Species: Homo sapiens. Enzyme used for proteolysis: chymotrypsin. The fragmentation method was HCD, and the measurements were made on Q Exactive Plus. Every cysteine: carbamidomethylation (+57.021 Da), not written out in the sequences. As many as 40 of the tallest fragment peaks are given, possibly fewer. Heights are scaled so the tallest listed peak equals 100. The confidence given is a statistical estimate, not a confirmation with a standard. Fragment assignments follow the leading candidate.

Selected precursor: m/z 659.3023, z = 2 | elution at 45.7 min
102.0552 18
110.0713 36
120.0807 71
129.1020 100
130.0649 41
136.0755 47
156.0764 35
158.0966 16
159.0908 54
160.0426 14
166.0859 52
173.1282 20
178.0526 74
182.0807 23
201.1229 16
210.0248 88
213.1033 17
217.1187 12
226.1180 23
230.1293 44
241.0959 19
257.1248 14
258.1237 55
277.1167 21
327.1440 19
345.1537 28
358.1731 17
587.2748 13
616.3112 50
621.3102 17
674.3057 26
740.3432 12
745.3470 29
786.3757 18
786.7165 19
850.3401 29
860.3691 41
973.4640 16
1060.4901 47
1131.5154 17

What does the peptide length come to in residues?
Length: 12 residues.

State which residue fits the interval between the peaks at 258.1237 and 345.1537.
Delta = 87.0300; match: serine (S) (residue mass 87.0320).

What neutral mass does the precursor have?
Neutral mass: 1316.590 Da; formula: (m/z − 1.00728) × 2.

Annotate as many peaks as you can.
156.08 is y1 +H; 257.12 is y2 +T; 358.17 is y3 +T; 587.27 is y5 +TQ; 674.31 is y6 +S; 745.35 is y7 +A; 860.37 is y8 +D; 973.46 is y9 +L; 1060.49 is y10 +S; 1131.52 is y11 +A; 258.12 is b2 +WA; 345.15 is b3 +S; 327.14 is b3-H2O; 230.13 is a2; 110.07 is immonium H; 159.09 is immonium W

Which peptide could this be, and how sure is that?
WASLDASTQTTH
Chance of being right: 0.90

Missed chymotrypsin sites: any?
2 in total, after W1 and L4.

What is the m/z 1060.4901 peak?
Ion y10 is the peak at m/z 1060.4901: the last 10 residues (SLDASTQTTH), charge 1+.